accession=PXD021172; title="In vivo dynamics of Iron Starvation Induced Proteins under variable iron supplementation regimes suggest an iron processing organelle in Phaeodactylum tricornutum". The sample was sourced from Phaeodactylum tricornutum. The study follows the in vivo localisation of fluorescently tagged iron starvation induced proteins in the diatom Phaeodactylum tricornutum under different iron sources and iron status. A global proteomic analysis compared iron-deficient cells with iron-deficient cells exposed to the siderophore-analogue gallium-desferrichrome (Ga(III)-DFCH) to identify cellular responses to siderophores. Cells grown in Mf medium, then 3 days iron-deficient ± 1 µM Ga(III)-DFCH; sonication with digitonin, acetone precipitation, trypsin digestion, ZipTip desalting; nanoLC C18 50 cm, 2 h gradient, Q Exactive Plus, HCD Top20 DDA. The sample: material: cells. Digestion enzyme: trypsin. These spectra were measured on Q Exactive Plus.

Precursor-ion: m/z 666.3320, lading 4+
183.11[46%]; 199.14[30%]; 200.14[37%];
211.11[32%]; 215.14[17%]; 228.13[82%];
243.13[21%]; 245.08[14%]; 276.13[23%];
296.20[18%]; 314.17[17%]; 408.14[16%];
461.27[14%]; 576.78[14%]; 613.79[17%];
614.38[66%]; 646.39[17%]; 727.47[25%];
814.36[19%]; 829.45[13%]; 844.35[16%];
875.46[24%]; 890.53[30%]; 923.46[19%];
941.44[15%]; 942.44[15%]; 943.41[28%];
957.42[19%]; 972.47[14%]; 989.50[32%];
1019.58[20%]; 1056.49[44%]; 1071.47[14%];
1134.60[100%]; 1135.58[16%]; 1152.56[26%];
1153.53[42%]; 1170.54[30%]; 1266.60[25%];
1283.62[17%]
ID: LNLEDNDRDVVINYNNDK(cam)TNVK
Estimated confidence: very low
Could also be: LNLEDNDRDVVINYNND(cam)KTNVK [very low]
Neutral mass: 2661.299 Da
Peak annotations (best match): 200.14 (a(2)) | 211.11 (b(2)-NH3) | 228.13 (b(2)) | 314.17 (int(DVV)) | 461.27 (y(4)) | 576.78 (y(9)²⁺) | 646.39 (y(5)) | 875.46 (y(7)) | 942.44 (b(16)-H2O²⁺) | 972.47 (y(8)-NH3) | 989.50 (y(8)) | 1152.56 (y(9)) | 1266.60 (y(10)) | 1283.62 (b(11))